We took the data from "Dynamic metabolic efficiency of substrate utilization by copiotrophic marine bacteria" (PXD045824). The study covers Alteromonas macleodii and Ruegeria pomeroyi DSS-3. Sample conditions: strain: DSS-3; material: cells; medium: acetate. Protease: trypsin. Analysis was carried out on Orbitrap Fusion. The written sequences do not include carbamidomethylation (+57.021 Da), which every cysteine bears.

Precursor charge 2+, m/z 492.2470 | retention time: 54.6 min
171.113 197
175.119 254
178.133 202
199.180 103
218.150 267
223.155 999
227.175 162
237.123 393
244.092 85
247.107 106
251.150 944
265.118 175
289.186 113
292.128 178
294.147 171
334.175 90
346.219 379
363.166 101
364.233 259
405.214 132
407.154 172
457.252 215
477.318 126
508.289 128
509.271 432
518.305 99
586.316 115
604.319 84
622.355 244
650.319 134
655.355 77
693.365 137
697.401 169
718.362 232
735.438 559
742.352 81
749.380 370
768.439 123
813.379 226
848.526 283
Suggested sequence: AVYDQLM[Oxidation]K (confidence 90%)
Explained intensity: 14%; Observed mass: 982.479 Da; Order not shown by the fragments: A1-V2, D4-L6, M7-K8
Ions assigned: 749.380: y6-CH4SO; 813.379: y6; 171.113: b2; 294.147: y2; 650.319: y5; 586.316: y5-CH4SO; 334.175: b3